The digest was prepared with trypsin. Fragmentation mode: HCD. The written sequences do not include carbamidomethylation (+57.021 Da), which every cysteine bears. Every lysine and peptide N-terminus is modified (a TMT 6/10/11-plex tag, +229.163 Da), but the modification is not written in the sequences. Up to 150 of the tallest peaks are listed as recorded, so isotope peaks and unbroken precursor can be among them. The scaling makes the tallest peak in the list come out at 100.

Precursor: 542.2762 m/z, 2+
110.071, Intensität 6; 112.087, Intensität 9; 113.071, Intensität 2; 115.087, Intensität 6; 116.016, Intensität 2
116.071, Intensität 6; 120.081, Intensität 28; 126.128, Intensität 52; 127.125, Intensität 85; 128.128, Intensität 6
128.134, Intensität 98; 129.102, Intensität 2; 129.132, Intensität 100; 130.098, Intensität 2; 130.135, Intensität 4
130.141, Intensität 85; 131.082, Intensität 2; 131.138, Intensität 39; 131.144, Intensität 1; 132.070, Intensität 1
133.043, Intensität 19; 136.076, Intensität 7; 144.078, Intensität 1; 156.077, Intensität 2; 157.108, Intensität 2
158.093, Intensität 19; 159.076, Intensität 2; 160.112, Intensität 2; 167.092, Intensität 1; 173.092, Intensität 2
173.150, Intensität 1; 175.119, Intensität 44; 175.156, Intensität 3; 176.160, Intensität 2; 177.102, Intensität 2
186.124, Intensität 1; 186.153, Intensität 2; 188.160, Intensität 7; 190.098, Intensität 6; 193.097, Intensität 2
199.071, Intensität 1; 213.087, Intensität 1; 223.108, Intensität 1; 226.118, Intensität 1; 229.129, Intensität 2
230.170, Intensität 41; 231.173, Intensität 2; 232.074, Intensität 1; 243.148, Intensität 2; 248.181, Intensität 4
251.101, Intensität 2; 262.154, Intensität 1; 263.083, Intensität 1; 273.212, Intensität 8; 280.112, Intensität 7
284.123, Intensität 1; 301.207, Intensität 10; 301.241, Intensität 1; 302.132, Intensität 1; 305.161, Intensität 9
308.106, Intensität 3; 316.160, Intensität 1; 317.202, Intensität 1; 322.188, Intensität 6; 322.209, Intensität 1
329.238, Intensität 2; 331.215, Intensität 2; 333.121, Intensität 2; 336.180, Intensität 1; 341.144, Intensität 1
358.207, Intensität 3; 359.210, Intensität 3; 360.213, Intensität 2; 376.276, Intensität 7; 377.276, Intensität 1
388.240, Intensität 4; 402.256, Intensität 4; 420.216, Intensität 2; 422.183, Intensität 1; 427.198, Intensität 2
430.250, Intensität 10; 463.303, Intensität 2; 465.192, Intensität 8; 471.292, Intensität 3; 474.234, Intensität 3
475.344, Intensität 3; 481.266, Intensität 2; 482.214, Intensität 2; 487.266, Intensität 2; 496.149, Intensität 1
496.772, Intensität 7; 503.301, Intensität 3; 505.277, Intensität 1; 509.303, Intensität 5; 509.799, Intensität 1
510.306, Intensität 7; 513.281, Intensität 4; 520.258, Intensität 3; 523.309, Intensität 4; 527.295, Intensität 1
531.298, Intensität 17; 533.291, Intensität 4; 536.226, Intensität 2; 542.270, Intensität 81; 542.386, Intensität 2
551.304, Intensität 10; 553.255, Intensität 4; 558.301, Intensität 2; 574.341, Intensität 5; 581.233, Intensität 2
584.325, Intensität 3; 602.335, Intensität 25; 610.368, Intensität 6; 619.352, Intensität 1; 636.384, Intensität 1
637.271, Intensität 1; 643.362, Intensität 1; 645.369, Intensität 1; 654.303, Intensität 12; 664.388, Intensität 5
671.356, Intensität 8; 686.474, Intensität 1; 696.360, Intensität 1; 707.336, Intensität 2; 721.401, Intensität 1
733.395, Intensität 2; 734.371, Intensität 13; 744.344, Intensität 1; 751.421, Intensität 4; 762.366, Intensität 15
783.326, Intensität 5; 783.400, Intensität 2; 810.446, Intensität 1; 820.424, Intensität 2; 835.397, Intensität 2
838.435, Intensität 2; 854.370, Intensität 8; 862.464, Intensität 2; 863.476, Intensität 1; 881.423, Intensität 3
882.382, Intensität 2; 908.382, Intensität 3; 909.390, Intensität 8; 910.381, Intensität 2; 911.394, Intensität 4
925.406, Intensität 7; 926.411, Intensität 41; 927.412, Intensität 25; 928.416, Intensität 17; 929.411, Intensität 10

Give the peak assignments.
175.119  y1 +R
322.188  y2 +F
482.214  y3 +C
553.255  y4 +A
654.303  y5 +T
301.207  b1 +A
430.250  b2 +E
531.298  b3 +T
602.335  b4 +A
762.366  b5 +C
157.108  y1-H2O
158.093  y1-NH3
305.161  y2-NH3
465.192  y3-NH3
536.226  y4-NH3
637.271  y5-NH3
584.325  b4-H2O
273.212  a1
402.256  a2
503.301  a3
574.341  a4
734.371  a5
284.123  int. ETA-H2O
302.132  int. ETA
333.121  int. TAC
112.087  imm. R-NH3
120.081  imm. F
133.043  imm. C(cam)
230.170  tag ion
126.128  reporter
127.125  reporter
128.128  reporter
128.134  reporter
129.132  reporter
130.135  reporter
130.141  reporter
131.138  reporter
131.144  reporter
231.173  tag ion 13C

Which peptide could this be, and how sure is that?
AETACFR
Confidence: 0.99

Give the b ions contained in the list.
b1, b2, b3, b4 and b5.

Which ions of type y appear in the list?
y1, y2, y3, y4 and y5.

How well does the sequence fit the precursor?
Taking 542.2764 as the calculated m/z, the error equals -0.3 ppm.

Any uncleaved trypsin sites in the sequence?
No site was missed.